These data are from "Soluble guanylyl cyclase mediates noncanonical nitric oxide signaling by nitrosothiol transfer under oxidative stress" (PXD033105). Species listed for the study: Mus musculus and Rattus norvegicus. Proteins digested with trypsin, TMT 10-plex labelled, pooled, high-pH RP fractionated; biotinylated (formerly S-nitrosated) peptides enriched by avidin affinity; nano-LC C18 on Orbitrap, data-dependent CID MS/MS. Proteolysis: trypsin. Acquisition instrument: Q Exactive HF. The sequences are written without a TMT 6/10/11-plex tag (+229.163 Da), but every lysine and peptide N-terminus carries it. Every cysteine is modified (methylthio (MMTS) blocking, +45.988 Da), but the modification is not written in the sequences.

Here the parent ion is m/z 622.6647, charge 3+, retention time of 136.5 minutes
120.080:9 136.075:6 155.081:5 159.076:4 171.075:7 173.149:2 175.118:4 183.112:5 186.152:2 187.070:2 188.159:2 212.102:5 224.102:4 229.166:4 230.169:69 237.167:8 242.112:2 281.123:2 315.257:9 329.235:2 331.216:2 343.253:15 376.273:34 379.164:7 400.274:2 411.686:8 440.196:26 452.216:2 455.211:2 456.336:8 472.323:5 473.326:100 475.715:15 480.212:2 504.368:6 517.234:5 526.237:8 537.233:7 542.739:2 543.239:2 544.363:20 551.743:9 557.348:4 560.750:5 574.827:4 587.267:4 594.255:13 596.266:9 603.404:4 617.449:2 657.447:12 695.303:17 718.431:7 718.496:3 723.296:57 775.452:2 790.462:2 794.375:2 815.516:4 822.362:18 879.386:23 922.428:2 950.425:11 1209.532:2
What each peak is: 159.076 (int(TG)), 187.070 (int(GE)), 230.169 (tag ion), 237.167 (y2++), 376.273 (y1), 379.164 (b1), 452.216 (a2), 473.326 (y2), 480.212 (b2), 537.233 (b3), 544.363 (y3), 594.255 (b4), 657.447 (y4), 695.303 (a5), 723.296 (b5), 794.375 (a6), 815.516 (y6), 822.362 (b6), 879.386 (b7), 922.428 (a8), 950.425 (b8), 1209.532 (b11)
Peptide: CTGGEVGATSALAPK, 99%
PTMs: only the fixed ones
Error: -3.7 ppm
Share of listed intensity explained: 64%
Bonds covered: 13 of 14
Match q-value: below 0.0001
Neutral mass: 1864.972 Da